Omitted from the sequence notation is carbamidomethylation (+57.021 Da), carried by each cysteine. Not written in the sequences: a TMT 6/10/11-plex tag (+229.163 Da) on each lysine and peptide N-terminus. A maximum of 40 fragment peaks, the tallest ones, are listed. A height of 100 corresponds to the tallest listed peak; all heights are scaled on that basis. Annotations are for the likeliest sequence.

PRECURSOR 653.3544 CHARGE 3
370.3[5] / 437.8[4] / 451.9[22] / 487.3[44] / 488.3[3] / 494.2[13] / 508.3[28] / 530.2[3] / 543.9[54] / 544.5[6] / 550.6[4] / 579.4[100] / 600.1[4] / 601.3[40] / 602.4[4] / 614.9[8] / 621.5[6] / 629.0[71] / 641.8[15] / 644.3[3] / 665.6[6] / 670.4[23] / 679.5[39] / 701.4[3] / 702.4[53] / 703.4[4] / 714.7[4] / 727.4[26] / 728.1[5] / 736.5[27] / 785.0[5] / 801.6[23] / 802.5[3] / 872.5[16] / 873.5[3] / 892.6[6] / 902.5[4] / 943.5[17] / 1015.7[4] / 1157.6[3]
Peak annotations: 487.3 y4; 601.3 y5 +N; 702.4 y6 +T; 801.6 y7 +V; 872.5 y8 +A; 943.5 y9 +A; 370.3 b4^2; 902.5 b5 +Y; 451.9 b5^2; 1015.7 b6 +I; 508.3 b6^2; 543.9 b7^2 +A; 1157.6 b8 +A; 579.4 b8^2; 629.0 b9^2 +V; 679.5 b10^2 +T; 736.5 b11^2 +N; 785.0 b12^2 +P; 892.6 b14^2 +SQ; 670.4 b10-H2O^2; 727.4 b11-H2O^2; 488.3 y4+i; 602.4 y5+i; 703.4 y6+i; 802.5 y7+i; 873.5 y8+i
Best candidate: HIMQYIAAVTNPSQR
Reliability: very strong, 99%
Modifications: only the fixed ones
Calculated mass: 1957.0407 Da
Protein: Unconventional myosin-Ig (MYO1G, B0I1T2)
Position in protein: 114-128
Measured neutral mass: 1957.041 Da
Residues the ladder does not order: H1-Q4, S13-Q14

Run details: Species of origin: Homo sapiens. Sample details: run type: fraction series; strain: Jurkat; material: cells; health: T-cell acute lymphoblastic leukemia cell line; time: 4 hours; tmt channels: vehicle (DMSO) x3, ALV1 1 µM, ALV2 1 µM; fraction: 22. Peptides were generated by digestion with trypsin. Instrument: Orbitrap Fusion Lumos, CID. Fragment m/z values are accurate only to about 0.5.